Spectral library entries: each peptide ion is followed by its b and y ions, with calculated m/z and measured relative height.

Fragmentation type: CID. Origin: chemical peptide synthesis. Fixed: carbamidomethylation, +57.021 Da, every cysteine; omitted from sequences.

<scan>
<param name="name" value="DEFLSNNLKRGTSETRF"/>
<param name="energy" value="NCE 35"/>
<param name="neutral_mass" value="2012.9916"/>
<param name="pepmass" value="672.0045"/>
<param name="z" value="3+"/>
<Mz>212.12 245.08 320.16 322.19 392.15 399.19 423.24 477.24 505.23 531.27 552.28 592.26 597.83 609.32 637.83 639.31 654.85 688.35 706.30 711.88 731.87 740.36 755.39 796.39 797.38 811.93 820.35 846.91 885.47 924.96 933.43 949.99 953.48 1061.53 1081.57 1194.66</Mz>
<relInt>1 20 1 1 20 1 19 12 4 1 2 2 7 4 3 9 12 1 1 17 1 3 100 13 8 59 1 1 87 1 2 1 1 1 1 1</relInt>
<label>"y3^2" "b2" "y5^2" "y2" "b3" "y7^2" "y3" "y8^2" "b4" "b9^2" "y4" "b5" "y10^2" "b10^2" "b11^2" "y5" "y11^2" "b12^2" "b6" "y12^2" "b13^2" "y6" "y13^2" "b14^2" "y7" "y14^2" "b7" "b15^2" "y15^2" "b16^2" "b8" "y16^2" "y8" "b9" "y9" "y10"</label>
</scan>

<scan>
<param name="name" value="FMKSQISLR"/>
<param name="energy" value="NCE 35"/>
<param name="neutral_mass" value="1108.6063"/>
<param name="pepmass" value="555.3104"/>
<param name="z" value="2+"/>
<Mz>175.12 279.12 288.20 352.21 368.20 375.24 407.21 416.26 468.25 481.78 488.32 494.24 616.38 622.30 703.41 735.39 822.42 831.50 935.50 962.55</Mz>
<relInt>9 8 6 3 2 19 19 100 15 39 21 19 23 6 96 14 11 45 8 9</relInt>
<label>"y1" "b2" "y2" "y6^2" "b6^2" "y3" "b3" "y7^2" "b8^2" "y8^2" "y4" "b4" "y5" "b5" "y6" "b6" "b7" "y7" "b8" "y8"</label>
</scan>

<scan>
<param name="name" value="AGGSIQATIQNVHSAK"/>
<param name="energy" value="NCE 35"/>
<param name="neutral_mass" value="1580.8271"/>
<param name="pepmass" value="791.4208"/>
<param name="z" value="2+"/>
<Mz>273.12 305.18 386.20 442.24 448.75 499.27 514.26 534.79 541.31 585.30 598.82 639.33 655.35 655.36 682.85 686.35 698.88 718.37 727.39 755.90 783.41 799.43 896.49 927.49 997.54 1041.53 1068.58 1140.60 1196.64 1277.66 1309.72 1364.69 1396.75 1435.73 1453.78</Mz>
<relInt>3 14 7 30 1 1 9 1 10 13 12 1 53 53 4 8 9 9 17 4 45 2 49 8 100 6 94 18 57 43 2 13 1 7 1</relInt>
<label>"b4" "y3" "b5" "y4" "y8^2" "y9^2" "b6" "y10^2" "y5" "b7" "y11^2" "b13^2" "y6" "y12^2" "b14^2" "b8" "y13^2" "b15^2" "y14^2" "y15^2" "y7" "b9" "y8" "b10" "y9" "b11" "y10" "b12" "y11" "b13" "y12" "b14" "y13" "b15" "y14"</label>
</scan>

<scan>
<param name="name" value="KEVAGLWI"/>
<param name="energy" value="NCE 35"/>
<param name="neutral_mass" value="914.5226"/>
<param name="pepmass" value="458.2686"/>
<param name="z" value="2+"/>
<Mz>132.10 243.14 258.14 318.18 357.21 392.72 428.25 431.27 485.27 488.29 559.32 598.36 658.39 784.44 787.43</Mz>
<relInt>6 1 2 54 18 49 21 5 6 10 12 80 3 100 1</relInt>
<label>"y1" "b5^2" "b2" "y2" "b3" "b7^2" "b4" "y3" "b5" "y4" "y5" "b6" "y6" "b7" "y7"</label>
</scan>

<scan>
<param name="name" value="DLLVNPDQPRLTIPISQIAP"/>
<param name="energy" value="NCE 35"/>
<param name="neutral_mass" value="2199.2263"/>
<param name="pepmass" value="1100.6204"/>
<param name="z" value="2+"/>
<Mz>342.20 428.25 441.27 515.28 555.31 628.37 652.37 653.40 681.87 725.42 823.47 838.50 843.48 880.49 887.00 895.45 939.55 951.03 986.56 1007.57 1043.09 1043.11 1052.64 1148.61 1261.69 1305.79 1362.74 1433.85 1475.82 1572.87 1645.93 1685.96 1759.97 1859.04</Mz>
<relInt>4 1 4 2 5 4 2 1 1 18 14 13 4 9 4 9 2 15 2 44 100 100 19 6 2 12 3 2 47 7 9 3 1 3</relInt>
<label>"b3" "y4" "b4" "y5" "b5" "y6" "b6" "y12^2" "b12^2" "y7" "y15^2" "y8" "b15^2" "y16^2" "b16^2" "b8" "y9" "b17^2" "y18^2" "b18^2" "b19^2" "y19^2" "y10" "b10" "b11" "y12" "b12" "y13" "b13" "b14" "y15" "b15" "y16" "y17"</label>
</scan>

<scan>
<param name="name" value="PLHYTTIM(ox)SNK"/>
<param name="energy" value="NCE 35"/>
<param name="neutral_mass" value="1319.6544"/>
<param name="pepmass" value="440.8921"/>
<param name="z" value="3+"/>
<Mz>131.08 147.11 174.60 174.61 211.14 248.12 256.14 261.16 304.66 306.66 348.19 348.20 355.18 357.18 405.70 413.73 487.24 487.24 495.22 511.27 530.76 555.77 587.78 608.31 612.31 612.31 709.35 713.36 810.40 826.45 973.47 973.48</Mz>
<relInt>1 3 1 1 3 5 3 4 22 43 65 65 14 16 14 44 18 18 100 9 3 4 2 33 15 15 38 25 5 4 1 1</relInt>
<label>"y2^2" "y1" "y3^2" "b3^2" "b2" "y4^2" "b4^2" "y2" "y5^2" "b5^2" "y3" "b3" "y6^2" "b6^2" "y7^2" "b7^2" "y8^2" "b8^2" "y4" "b4" "b9^2" "y9^2" "b10^2" "y5" "y10^2" "b5" "y6" "b6" "y7" "b7" "y8" "b8"</label>
</scan>